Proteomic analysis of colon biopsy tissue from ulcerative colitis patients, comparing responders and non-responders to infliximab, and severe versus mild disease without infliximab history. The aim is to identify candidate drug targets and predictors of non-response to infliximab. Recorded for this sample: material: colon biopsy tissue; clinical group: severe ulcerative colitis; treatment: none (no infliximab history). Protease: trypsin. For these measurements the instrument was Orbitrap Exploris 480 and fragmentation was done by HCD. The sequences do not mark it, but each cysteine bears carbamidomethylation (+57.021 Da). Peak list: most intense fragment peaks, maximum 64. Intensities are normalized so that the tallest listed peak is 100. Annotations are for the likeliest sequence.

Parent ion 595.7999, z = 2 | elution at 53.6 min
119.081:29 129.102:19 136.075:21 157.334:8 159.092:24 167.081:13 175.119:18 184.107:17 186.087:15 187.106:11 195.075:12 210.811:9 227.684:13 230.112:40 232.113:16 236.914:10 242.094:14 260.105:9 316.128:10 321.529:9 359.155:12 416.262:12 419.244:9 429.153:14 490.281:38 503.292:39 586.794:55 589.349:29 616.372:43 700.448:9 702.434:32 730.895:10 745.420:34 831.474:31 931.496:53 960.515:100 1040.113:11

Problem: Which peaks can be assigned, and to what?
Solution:
175.119: y1 +R
416.262: y4 +AVA
503.292: y5 +S
616.372: y6 +L
745.420: y7 +E
931.496: y8 +W
260.105: b2 +QM
242.094: b2-H2O
429.153: b3-NH3
232.113: a2
586.794: p-H2O(2+)
159.092: W immonium

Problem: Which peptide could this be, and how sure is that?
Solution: QMWELSAVAR
Match confidence: 99%

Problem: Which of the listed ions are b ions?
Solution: b2.

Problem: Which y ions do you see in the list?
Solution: y1, y4, y5, y6, y7 and y8.

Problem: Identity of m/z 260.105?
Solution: That peak, m/z 260.105, is b2: the first 2 residues (QM), charge 1+.

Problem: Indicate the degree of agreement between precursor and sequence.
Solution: The theoretical value, m/z 595.8030, yields a relative error of -5.1 ppm.